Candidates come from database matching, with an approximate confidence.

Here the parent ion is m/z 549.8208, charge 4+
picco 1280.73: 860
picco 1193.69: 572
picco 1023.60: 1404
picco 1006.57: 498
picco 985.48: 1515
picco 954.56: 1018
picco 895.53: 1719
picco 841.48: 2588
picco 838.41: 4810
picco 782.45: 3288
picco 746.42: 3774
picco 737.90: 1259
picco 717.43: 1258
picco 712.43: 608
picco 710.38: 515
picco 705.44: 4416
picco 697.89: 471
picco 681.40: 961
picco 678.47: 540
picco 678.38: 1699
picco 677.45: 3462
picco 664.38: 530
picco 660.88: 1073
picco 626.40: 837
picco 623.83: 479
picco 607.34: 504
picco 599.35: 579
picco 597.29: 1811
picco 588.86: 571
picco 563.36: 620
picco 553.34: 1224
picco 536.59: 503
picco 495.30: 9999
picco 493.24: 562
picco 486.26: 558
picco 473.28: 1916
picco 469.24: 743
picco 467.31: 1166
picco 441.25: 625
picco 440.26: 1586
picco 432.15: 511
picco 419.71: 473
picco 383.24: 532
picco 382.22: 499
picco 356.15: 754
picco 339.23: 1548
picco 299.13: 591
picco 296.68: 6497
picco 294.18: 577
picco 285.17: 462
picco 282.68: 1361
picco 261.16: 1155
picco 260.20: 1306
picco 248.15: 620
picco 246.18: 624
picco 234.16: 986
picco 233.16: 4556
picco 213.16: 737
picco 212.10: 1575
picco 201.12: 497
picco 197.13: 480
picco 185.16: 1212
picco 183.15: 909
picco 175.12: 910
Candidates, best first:
1) AGRPIPIPNSGLQITQLGHVK (99%)
Calculated monoisotopic mass: 2195.2539 Da; Intensity explained: 56%; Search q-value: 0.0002; Measured neutral mass: 2195.254 Da; Residues the ladder does not order: A1-R3, G11-L12, V20-K21
Ions assigned: 246.18 [y2 +VK], 383.24 [y3 +H], 440.26 [y4 +G], 553.34 [y5 +L], 681.40 [y6 +Q], 782.45 [y7 +T], 895.53 [y8 +I], 1023.60 [y9 +Q], 1193.69 [y11 +GL], 1280.73 [y12 +S], 697.89 [y13++ +N], 746.42 [y14++ +P], 285.17 [b3 +AGR], 382.22 [b4 +P], 495.30 [b5 +I], 248.15 [b5++], 296.68 [b6++ +P], 705.44 [b7 +I], 664.38 [y6-NH3], 1006.57 [y9-NH3], 737.90 [y14-NH3++], 467.31 [a5], 677.45 [a7], 212.10 [int. PN], 299.13 [int. PNS], 356.15 [int. PNSG], 469.24 [int. PNSGL], 597.29 [int. PNSGLQ]

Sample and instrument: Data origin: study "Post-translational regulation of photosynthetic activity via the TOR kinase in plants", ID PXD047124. The biological material was derived from Nicotiana benthamiana. Experimental condition: material: leaf; treatment: biotin labelling; time: 30 min; extract: streptavidin enrichment of biotinylated proteins. For digestion, trypsin was used. The peptide ions were fragmented by HCD; the mass spectrometer was Q Exactive.